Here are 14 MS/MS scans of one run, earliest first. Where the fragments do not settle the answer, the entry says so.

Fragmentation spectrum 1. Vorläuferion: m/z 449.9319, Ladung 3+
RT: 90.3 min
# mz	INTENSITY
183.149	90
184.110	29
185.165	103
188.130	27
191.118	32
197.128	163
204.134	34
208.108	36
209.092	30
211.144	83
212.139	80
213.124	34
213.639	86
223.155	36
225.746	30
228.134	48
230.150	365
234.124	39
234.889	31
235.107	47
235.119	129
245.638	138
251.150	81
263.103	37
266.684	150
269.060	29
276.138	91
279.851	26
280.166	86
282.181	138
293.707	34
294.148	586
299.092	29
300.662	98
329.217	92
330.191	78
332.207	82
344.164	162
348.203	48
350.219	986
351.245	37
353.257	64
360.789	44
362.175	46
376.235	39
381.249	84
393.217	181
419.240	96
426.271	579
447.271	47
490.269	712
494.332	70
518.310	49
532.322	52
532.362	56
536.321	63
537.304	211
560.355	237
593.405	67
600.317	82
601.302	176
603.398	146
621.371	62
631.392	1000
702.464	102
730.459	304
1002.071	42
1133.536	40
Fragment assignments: int(PL-CO) (183.15), a2 (185.17), int(PV) (197.13), int(PL) (211.14), y4-CH4SO(2+) (213.64), int(LH-CO) (223.16), int(VQ) (228.13), y2-CH4SO (230.15), int(HP) (235.12), y4(2+) (245.64), int(LH) (251.15), y2-H2O (276.14), int(PLA) (282.18), y2 (294.15), y3-CH4SO (329.22), b3-H2O (332.21), int(PVM[Oxidation]) (344.16), int(LHP) (348.20), b3 (350.22), int(PLAV) (381.25), y3 (393.22), int(HPLA) (419.24), y4-CH4SO (426.27), b4 (447.27), y4 (490.27), a5 (532.36), b5 (560.36), y5-NH3 (601.30), a6 (603.40), b6 (631.39), a7 (702.46), b7 (730.46)
Interpretation: VLHPLAVQPVM[Oxidation]K
Conf.: 0.99
Close rivals: n/a
Mods: oxidation on M11 | Calculated mass: 1346.7744 Da | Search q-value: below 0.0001 | Order taken from the database: V1-H3, M11-K12

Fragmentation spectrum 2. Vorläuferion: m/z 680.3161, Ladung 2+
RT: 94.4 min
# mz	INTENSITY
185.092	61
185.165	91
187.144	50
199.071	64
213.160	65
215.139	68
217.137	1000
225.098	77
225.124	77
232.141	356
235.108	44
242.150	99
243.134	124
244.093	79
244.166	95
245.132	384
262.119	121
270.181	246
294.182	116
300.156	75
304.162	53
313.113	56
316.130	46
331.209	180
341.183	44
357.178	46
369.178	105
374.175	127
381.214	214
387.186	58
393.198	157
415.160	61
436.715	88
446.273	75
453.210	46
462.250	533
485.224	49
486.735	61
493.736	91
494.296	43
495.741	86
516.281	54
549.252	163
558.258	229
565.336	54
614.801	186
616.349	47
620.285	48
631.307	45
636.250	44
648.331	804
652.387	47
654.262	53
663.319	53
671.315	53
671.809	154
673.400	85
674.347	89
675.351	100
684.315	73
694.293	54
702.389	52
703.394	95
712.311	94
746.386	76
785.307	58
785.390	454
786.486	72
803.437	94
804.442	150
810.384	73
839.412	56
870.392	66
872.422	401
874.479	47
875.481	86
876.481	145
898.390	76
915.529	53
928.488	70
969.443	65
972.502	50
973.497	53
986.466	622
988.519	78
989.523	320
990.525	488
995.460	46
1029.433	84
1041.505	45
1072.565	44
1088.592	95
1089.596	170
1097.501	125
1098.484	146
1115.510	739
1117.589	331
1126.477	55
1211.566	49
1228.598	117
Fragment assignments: int(LE-CO) (215.14), a2 (217.14), int(SH) (225.10), int(LE-H2O) (225.12), y2 (232.14), int(LE) (243.13), int(EN) (244.09), b2 (245.13), y3 (331.21), int(LEN) (357.18), b3 (374.18), y6(2+) (393.20), y7(2+) (436.72), y4 (462.25), y8-NH3(2+) (485.22), y8(2+) (493.74), y9-H2O(2+) (549.25), y9(2+) (558.26), y10(2+) (614.80), y5-NH3 (631.31), y5 (648.33), precursor-H2O(2+) (671.32), precursor-NH3(2+) (671.81), a6 (684.32), b6-H2O (694.29), b6 (712.31), y6 (785.39), a7 (870.39), y7 (872.42), b7 (898.39), y8-NH3 (969.44), y8 (986.47), b8 (1029.43), y9-H2O (1097.50), y9-NH3 (1098.48), y9 (1115.51), y10-NH3 (1211.57), y10 (1228.60)
Interpretation: MLENSHWMVGR
Conf.: 0.99
Close rivals: n/a
Mods: none | Calculated mass: 1358.6224 Da | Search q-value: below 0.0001 | Order taken from the database: G10-R11
Probable second peptide in the scan: LQSDELQVASIR (2+, m/z 679.87): b2 (242.15), y4 (446.27), y6 (673.40), y7 (786.49), y8 (915.53), y10 (1117.59)

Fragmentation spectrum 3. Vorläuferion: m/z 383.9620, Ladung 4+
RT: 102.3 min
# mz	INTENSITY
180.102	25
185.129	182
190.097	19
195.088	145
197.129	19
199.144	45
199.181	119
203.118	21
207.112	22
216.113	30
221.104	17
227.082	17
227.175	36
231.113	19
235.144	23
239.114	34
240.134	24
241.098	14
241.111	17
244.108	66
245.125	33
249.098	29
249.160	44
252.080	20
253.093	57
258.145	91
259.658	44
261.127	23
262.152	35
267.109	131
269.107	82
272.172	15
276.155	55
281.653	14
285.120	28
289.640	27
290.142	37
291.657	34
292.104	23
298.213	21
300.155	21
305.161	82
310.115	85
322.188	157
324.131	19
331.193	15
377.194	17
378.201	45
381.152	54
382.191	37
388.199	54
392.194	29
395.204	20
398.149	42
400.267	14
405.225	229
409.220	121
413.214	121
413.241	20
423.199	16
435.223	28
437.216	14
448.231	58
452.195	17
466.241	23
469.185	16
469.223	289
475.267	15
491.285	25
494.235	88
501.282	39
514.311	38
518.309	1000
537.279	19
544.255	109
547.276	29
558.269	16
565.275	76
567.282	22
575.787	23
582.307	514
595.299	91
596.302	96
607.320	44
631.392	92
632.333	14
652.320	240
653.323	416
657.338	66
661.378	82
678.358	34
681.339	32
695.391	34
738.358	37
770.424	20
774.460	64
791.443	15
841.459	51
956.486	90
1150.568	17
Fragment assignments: b2 (199.14), y3(2+) (207.11), y2-H2O (258.15), y2 (276.16), y3-H2O (395.20), y3 (413.21), y4 (544.26), y9(2+) (547.28), y10(2+) (575.79), y11(2+) (632.33), y5 (657.34), y6 (770.42), y7 (841.46), y8 (956.49), y10 (1150.57)
Interpretation: VVAIGHDALLMHEK
Conf.: 0.90
Close rivals: n/a
Mods: none | Calculated mass: 1531.8181 Da | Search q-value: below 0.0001 | Order taken from the database: E13-K14

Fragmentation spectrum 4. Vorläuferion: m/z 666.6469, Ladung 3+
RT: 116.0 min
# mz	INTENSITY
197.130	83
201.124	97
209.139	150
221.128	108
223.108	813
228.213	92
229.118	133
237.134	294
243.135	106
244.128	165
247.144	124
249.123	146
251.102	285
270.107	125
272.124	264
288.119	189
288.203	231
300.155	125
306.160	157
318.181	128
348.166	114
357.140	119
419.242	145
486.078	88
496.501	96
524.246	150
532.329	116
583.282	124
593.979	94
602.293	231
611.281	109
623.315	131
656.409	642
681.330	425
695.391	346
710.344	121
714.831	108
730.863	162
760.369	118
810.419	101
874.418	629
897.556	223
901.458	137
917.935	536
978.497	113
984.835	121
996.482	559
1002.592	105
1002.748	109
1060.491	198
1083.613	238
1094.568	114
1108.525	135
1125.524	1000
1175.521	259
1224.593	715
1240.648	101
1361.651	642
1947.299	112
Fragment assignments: int(EV-CO) (201.12), int(VH-CO) (209.14), a2 (223.11), int(EV) (229.12), int(VH) (237.13), b2 (251.10), int(GTE-H2O) (270.11), int(GTE) (288.12), y2 (306.16), y3 (419.24), y4 (532.33), y15(3+) (583.28), y11(2+) (681.33), y5 (695.39), y12(2+) (730.86), y6 (810.42), y15(2+) (874.42), y16(2+) (917.94), y8 (996.48), y9 (1125.52), y10 (1224.59), y11 (1361.65)
Interpretation: YSGTEVHVEGEDYLIMR
Conf.: 0.99
Close rivals: n/a
Mods: none | Calculated mass: 1996.9200 Da | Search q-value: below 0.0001 | Order taken from the database: G3-E5, G10-E11, M16-R17

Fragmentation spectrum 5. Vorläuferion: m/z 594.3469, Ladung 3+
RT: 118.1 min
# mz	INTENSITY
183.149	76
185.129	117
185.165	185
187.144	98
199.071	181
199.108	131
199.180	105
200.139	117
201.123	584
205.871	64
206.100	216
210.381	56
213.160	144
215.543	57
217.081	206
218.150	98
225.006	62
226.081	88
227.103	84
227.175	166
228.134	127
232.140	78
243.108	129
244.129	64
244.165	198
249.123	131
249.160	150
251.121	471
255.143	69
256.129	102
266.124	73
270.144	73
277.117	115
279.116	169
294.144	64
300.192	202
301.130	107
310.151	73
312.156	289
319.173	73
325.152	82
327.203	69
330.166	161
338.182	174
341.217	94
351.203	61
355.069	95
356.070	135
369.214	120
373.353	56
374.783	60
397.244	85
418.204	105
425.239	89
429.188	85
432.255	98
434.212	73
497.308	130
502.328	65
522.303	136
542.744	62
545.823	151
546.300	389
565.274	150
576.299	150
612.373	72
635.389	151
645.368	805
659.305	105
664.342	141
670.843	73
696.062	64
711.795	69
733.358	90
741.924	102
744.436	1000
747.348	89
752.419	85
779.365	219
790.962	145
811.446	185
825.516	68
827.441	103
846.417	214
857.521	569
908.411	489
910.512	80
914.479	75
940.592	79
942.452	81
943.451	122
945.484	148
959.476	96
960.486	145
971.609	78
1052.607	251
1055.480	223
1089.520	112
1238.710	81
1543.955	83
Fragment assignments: b2 (201.12), y2 (244.17), y5-H2O(2+) (249.16), b3 (300.19), y5-H2O (497.31), y6 (612.37), y14(2+) (790.96)
Interpretation: SLVLYHQSLKPASIKP
Conf.: 0.90
Close rivals: n/a
Mods: none | Calculated mass: 1780.0247 Da | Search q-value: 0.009 | Order taken from the database: S1-L2, L4-K10, P11-I14, K15-P16
Probable second peptide in the scan: ESIIVVNLSGR (2+, m/z 593.84): b2 (217.08), y2 (232.14), y3 (319.17), b3 (330.17), y4 (432.26), y5 (546.30), y6 (645.37), y7 (744.44), y8 (857.52)

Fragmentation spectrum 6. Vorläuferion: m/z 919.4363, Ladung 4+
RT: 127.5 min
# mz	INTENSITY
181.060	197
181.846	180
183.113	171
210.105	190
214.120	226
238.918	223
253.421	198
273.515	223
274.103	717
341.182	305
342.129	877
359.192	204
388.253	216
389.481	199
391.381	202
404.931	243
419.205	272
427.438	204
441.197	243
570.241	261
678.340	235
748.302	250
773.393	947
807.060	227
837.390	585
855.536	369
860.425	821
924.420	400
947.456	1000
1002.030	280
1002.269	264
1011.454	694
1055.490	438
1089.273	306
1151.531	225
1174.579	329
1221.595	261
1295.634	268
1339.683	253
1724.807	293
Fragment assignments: y3(2+) (210.11), b3 (274.10), int(PDE) (342.13), y3 (419.21), int(PDEV) (441.20), int(PEDVE) (570.24), y7-CH4SO (773.39), y7 (837.39), y8-CH4SO (860.43), y8 (924.42), y9-CH4SO (947.46), y9 (1011.45), b19(2+) (1055.49), y11-CH4SO (1174.58)
Interpretation: ESGLPDEVKQHYINASPEDVEVNLSSPTGYPM[Oxidation]R
Conf.: 0.60
Close rivals: n/a

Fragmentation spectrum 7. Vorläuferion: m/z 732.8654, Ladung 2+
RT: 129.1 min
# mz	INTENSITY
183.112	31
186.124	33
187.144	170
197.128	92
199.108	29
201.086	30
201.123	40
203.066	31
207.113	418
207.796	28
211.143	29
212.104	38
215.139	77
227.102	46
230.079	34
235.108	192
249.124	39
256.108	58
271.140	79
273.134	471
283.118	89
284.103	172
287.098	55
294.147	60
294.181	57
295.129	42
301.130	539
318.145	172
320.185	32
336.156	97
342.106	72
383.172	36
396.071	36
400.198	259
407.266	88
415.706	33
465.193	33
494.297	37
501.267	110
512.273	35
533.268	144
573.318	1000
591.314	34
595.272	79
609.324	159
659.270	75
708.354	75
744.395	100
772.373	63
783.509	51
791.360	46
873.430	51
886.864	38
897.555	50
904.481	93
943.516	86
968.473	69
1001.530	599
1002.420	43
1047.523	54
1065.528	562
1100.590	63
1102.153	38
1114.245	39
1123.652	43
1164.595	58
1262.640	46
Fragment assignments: a2 (273.13), b2-H2O (283.12), b2-NH3 (284.10), y2 (294.15), int(VPP) (294.18), b2 (301.13), b3-NH3 (383.17), b3 (400.20), int(PPVI) (407.27), int(PPVIS) (494.30), y9-CH4SO(2+) (501.27), int(PVISD) (512.27), y9(2+) (533.27), y5-CH4SO (595.27), int(PPVISD) (609.32), y5 (659.27), y6-CH4SO (708.35), y8-CH4SO (904.48), y8 (968.47), y9-CH4SO (1001.53), y9-H2O (1047.52), y9 (1065.53), y10-CH4SO (1100.59), y10 (1164.60)
Interpretation: NWVPPVISDYM[Oxidation]K
Conf.: 0.90
Close rivals: n/a
Mods: oxidation on M11 | Calculated mass: 1463.7119 Da | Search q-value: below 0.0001 | Order taken from the database: N1-W2, P5-I7, S8-Y10, M11-K12

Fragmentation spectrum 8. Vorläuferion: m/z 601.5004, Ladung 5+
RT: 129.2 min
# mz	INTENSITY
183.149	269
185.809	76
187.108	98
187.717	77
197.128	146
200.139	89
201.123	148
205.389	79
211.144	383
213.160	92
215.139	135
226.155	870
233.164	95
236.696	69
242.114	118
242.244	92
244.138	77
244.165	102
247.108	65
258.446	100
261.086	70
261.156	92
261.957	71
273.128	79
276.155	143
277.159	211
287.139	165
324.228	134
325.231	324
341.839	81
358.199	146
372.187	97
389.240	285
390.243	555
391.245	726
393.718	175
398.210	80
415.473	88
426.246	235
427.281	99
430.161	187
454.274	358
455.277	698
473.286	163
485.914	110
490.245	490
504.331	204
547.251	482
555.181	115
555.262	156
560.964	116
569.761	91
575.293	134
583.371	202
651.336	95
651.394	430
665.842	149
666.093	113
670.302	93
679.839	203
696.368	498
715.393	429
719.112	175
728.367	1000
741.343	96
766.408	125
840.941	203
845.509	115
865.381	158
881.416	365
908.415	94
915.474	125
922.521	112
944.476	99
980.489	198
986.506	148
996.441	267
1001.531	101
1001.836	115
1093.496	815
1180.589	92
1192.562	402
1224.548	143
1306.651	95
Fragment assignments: int(PGS) (242.11), y6(2+) (358.20), y7(2+) (393.72), y4-CH4SO (426.25), y14(3+) (485.91), y4 (490.25), b9(2+) (555.26), y16(3+) (560.96), y26(5+) (575.29), y12(2+) (651.34), y6-CH4SO (651.39), y13(2+) (679.84), y14-CH4SO(2+) (696.37), y6 (715.39), y14(2+) (728.37), y16(2+) (840.94), y8 (915.47), y9 (986.51), b10 (1224.55)
Interpretation: MPDFREYGIDVPKPGSVEAEAPKPM[Oxidation]AR
Conf.: 0.90
Close rivals: n/a
Mods: oxidation on M25 | Calculated mass: 3002.4630 Da | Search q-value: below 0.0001 | Order taken from the database: P2-I9, P12-K13, S16-E18, P22-K23, P24-R27

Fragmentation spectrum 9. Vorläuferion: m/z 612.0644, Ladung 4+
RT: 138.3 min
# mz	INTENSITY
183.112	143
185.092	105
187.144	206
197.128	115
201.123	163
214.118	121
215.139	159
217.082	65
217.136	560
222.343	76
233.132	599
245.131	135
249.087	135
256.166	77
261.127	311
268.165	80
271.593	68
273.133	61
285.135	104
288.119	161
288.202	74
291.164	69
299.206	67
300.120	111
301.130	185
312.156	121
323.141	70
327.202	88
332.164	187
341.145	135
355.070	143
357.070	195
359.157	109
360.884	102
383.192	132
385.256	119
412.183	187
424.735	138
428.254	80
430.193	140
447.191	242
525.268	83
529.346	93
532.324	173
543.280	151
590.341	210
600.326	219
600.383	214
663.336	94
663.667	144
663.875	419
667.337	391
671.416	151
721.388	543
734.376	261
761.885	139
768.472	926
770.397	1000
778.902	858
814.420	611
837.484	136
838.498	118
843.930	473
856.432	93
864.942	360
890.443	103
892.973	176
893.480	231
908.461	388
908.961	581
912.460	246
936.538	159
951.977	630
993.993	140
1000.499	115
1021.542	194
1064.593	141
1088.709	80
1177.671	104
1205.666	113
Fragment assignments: a2 (217.14), b2 (245.13), y10(2+) (600.33), y18(3+) (734.38), y13-NH3(2+) (761.89), y13(2+) (770.40), y14(2+) (843.93), y15(2+) (912.46), y16(2+) (993.99)
Interpretation: MLTIYHFPQDEAALREQLNR
Conf.: 0.90
Close rivals: n/a
Mods: none | Calculated mass: 2444.2271 Da | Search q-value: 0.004 | Order taken from the database: M1-L2, T3-I4, P8-D10, E11-R20
Probable second peptide in the scan: M[Oxidation]LADPSSTADDFSRPGHIFPLR (4+, m/z 612.30): b2 (261.13), y2 (288.20), b3 (332.16), y3 (385.26), b4 (447.19), y4 (532.32), y8 (936.54)

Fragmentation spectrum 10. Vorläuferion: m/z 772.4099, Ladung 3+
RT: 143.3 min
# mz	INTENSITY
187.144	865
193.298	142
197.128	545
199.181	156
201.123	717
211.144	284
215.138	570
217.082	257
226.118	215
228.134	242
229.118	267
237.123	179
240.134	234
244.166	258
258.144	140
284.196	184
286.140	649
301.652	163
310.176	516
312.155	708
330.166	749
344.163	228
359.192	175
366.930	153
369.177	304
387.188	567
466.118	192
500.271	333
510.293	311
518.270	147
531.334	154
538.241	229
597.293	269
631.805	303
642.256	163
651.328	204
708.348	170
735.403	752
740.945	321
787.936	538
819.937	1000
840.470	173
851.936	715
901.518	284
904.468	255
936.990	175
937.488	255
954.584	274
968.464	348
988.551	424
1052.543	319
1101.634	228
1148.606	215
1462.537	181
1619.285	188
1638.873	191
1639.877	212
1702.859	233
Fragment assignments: a2 (187.14), b2-H2O (197.13), b2 (215.14), int(IGI) (284.20), int(DIG) (286.14), y2 (310.18), b3-H2O (312.16), b3 (330.17), int(PVM[Oxidation]) (344.16), int(TDIG) (387.19), b5 (500.27), y4 (510.29), int(PVM[Oxidation]GH) (538.24), int(PVM[Oxidation]GHL) (651.33), y6 (735.40), y15-CH4SO(2+) (819.94), y15(2+) (851.94), y17(2+) (936.99), y17(2+) isotope (937.49), y9-CH4SO (988.55), y9 (1052.54), y10-CH4SO (1101.63), y10-NH3 (1148.61), y15-CH4SO (1638.87), y15-CH4SO isotope (1639.88), y15 (1702.86)
Interpretation: ITDIGIPVM[Oxidation]GHLGLM[Oxidation]PQSIYK
Conf.: 0.90
Close rivals: n/a
Mods: oxidation on M9 and oxidation on M15 | Calculated mass: 2314.2065 Da | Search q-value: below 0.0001 | Order taken from the database: I1-T2, P7-L12, G13-M15, P16-Q17, S18-I19, Y20-K21

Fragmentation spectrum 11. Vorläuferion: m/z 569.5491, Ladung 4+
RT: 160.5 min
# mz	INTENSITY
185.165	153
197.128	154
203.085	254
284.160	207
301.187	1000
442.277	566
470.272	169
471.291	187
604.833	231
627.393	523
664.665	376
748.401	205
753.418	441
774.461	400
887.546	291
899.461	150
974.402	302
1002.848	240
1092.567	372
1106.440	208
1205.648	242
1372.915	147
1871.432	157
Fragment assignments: y4 (442.28), y6 (627.39), y18(3+) (664.67), y7 (774.46), y8 (887.55)
Interpretation: LGIPDDHAFGYAMLFGKPAVR
Conf.: 0.90
Close rivals: n/a
Mods: none | Calculated mass: 2274.1619 Da | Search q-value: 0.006 | Order taken from the database: L1-I3, P4-M13, G16-K17, P18-R21

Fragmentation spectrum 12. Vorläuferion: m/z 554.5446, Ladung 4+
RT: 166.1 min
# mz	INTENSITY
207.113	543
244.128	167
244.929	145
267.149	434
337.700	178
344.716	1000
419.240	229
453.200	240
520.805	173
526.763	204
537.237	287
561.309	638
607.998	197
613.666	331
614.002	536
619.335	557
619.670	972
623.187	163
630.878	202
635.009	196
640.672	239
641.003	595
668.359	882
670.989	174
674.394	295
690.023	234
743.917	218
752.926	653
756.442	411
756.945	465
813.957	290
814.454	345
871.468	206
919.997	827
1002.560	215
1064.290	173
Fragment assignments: y6(2+) (337.70), y5 (561.31), y16(3+) (613.67), y16(3+) isotope (614.00), y6 (674.39), y13(2+) (756.44), y13(2+) isotope (756.95), y14(2+) (813.96), y14(2+) isotope (814.45), y15(2+) (871.47), y16(2+) (920.00)
Interpretation: AASFPDDWRPIATLLSGNKR
Conf.: 0.90
Close rivals: n/a
Mods: none | Calculated mass: 2214.1546 Da | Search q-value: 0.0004 | Order taken from the database: A1-F4, W8-L14, S16-R20

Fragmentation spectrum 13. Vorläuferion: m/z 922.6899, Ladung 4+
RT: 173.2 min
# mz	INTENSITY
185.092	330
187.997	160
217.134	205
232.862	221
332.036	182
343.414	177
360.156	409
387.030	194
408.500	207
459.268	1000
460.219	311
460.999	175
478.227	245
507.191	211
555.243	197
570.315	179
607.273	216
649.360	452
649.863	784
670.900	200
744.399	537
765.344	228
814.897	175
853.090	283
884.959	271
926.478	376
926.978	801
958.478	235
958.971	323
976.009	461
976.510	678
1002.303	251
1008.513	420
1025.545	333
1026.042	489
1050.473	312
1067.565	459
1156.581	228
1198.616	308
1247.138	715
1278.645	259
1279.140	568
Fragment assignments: int(PFD) (360.16), y4 (459.27), b4-H2O (460.22), b4 (478.23), int(PFDM[Oxidation]) (507.19), b5 (607.27), y11(2+) (649.36), y7 (744.40), b7 (765.34), y15(2+) (884.96), y16-CH4SO(2+) (926.48), y16-CH4SO(2+) isotope (926.98), y16(2+) (958.48), b10-H2O (1050.47)
Interpretation: GYKEEGTTTTPFDM[Oxidation]VVM[Oxidation]NELDRFHLVADVANR
Conf.: 0.90
Close rivals: n/a
Mods: oxidation on M14 and oxidation on M17 | Calculated mass: 3686.7345 Da | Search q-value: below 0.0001 | Order taken from the database: G1-E4, G6-T7, T8-V16, N18-D21, R22-L25, V26-D28, V29-R32

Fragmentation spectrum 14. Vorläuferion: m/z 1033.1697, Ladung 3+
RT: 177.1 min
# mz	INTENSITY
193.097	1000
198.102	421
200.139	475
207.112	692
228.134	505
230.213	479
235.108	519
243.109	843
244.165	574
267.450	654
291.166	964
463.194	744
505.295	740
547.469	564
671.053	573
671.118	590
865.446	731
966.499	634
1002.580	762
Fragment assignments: a2 (193.10), y3 (291.17), b4 (463.19), y5 (505.30), y9 (865.45), y10 (966.50)
Interpretation: GYNQVETLSDATAHAEM[Oxidation]IALTSAMATIGSK
Conf.: 0.60
Close rivals: n/a

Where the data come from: Biological source: Chlorobaculum tepidum TLS. The sample: material: whole cell lysate; time: 40 hours post incubation. Cleavage enzyme: trypsin. How were the ions fragmented? By HCD.